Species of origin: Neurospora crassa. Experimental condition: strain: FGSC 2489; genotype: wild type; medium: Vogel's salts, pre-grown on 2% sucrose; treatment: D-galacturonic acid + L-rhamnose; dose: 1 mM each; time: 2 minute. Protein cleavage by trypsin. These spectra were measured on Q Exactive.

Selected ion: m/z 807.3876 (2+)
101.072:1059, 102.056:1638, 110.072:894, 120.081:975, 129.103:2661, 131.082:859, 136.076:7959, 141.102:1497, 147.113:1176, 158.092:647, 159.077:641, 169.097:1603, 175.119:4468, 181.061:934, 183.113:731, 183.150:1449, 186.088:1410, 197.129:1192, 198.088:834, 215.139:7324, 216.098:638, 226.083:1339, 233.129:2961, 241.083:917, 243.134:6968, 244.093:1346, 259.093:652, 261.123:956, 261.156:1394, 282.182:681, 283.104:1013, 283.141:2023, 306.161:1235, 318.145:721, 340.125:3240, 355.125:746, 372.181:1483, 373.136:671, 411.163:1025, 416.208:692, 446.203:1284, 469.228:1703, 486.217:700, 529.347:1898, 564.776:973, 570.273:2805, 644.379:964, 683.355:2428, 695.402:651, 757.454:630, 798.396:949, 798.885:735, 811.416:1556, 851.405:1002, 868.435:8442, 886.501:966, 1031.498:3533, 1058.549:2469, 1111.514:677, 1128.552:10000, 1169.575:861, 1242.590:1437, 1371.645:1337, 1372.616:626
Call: LEENPYGQLTYMR
Certainty: 99%
Precursor error: +3.2 ppm
Cleavages seen: 11 of 12
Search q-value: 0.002
Order not shown by the fragments: L1-E2
Ion assignments: 101.07 [Imm-Q], 102.06 [Imm-E], 136.08 [Imm-Y], 158.09 [y1-NH3], 175.12 [y1], 186.09 [internal GQ], 215.14 [a2], 216.10 [internal EN-CO], 226.08 [internal EN-H2O], 233.13 [internal PY-CO], 241.08 [internal EE-H2O], 243.13 [b2], 244.09 [internal EN], 259.09 [internal EE], 261.12 [internal PY], 306.16 [y2], 318.15 [internal PYG], 355.13 [internal EEN-H2O], 372.18 [b3], 373.14 [internal EEN], 446.20 [internal PYGQ], 469.23 [y3], 486.22 [b4], 564.78 [y9(2+)], 570.27 [y4], 683.36 [y5], 798.89 [p-NH3(2+)], 811.42 [y6], 851.41 [y7-NH3], 868.44 [y7], 1031.50 [y8], 1111.51 [y9-NH3], 1128.55 [y9], 1242.59 [y10], 1371.65 [y11]